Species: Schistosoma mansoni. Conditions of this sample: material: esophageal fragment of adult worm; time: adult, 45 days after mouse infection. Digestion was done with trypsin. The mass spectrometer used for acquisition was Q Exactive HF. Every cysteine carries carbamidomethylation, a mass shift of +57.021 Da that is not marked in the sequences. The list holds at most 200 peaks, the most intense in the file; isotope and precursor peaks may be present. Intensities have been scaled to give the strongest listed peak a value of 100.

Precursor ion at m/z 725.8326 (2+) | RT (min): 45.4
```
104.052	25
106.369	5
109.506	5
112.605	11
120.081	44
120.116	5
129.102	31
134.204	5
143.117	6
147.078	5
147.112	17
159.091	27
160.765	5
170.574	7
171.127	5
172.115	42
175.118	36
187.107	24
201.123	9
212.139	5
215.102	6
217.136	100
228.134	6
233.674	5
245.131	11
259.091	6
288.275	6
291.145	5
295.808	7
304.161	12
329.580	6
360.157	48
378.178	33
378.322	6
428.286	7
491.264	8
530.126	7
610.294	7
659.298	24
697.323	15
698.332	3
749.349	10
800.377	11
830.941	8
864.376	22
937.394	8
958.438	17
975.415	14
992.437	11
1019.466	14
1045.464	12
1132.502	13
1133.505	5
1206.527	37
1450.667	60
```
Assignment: MIDVQDEELCAK
Probability: 0.99
Modified residues: only the fixed ones
Formula: C59H99N15O23S2
Precursor error: +1.8 ppm
Measured neutral mass: 1449.651 Da
Residues whose order the peaks leave open: M1-I2, C10-A11
Interpreted peaks:
104.052	Imm-M
129.102	y1-H2O
147.112	y1
201.123	y2-NH3
217.136	a2
245.131	b2
360.157	b3
378.178	y3
491.264	y4
749.349	y6
864.376	y7
975.415	y8-NH3
992.437	y8
1206.527	y10